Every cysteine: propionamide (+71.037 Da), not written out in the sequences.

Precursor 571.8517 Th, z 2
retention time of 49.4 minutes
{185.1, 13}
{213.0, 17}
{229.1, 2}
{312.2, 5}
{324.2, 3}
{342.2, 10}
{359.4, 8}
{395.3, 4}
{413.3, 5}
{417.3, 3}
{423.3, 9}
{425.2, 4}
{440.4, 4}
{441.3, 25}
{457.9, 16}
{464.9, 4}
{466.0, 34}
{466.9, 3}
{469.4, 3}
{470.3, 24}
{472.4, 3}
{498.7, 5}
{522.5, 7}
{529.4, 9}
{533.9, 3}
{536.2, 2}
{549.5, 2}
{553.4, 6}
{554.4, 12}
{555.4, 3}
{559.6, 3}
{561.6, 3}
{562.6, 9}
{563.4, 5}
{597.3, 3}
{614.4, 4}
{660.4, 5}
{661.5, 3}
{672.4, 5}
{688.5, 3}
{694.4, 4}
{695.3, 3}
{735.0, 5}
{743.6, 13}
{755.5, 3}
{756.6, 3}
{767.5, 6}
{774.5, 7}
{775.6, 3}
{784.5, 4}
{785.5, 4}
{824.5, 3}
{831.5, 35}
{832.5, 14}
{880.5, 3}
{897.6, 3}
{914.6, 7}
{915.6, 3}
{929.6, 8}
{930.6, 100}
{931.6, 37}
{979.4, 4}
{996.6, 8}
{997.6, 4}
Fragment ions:
359.4  y3 +LVK
472.4  y4 +I
529.4  y5 +G
660.4  y6 +M
774.5  y7 +N
831.5  y8 +G
930.6  y9 +V
466.0  y9^2+
213.0  b2 +VI
312.2  b3 +V
614.4  b6 +GNM
784.5  b8 +GI
897.6  b9 +L
996.6  b10 +V
342.2  y3-17
597.3  b6-17
767.5  b8-17
880.5  b9-17
185.1  a2
775.6  y7 M+1
832.5  y8 M+1
931.6  y9 M+1
997.6  b10 M+1
Assignment: VIVGNMGILVK, high
Modified residues: none; Monoisotopic mass: 1141.6893 Da; Precursor error: -0.4 ppm; Backbone bonds with an ion: 9 of 10

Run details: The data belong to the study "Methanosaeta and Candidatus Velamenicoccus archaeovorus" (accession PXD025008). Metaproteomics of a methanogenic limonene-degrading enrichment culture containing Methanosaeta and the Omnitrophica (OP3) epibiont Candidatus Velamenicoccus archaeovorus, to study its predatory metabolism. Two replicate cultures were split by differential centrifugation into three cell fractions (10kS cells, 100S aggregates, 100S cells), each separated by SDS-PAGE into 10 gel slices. Sample conditions: run type: fraction series; organism: Methanosaeta and Candidatus Velamenicoccus archaeovorus (enrichment culture); material: cells; medium: methanogenic medium with limonene as carbon source; extract: 10 000 S pellet (10kS cells); fraction: gel slice 10. Digestion protease: trypsin. Spectra were recorded on LTQ Orbitrap Velos using CID fragmentation. Fragment masses are of low resolution, good to about 0.5 m/z.